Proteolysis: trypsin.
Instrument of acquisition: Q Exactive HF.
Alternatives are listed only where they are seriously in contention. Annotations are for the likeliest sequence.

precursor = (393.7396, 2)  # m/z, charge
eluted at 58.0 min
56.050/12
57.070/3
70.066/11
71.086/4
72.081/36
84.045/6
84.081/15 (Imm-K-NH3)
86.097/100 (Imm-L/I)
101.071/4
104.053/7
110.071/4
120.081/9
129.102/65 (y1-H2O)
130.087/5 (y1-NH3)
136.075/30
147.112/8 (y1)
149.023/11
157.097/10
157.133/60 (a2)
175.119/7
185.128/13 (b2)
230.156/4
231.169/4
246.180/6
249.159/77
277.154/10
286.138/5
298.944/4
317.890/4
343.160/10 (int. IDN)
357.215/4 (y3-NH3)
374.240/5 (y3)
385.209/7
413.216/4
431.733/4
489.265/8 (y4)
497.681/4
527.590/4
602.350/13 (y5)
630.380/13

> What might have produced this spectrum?
AIIDNLK (prob. 0.90)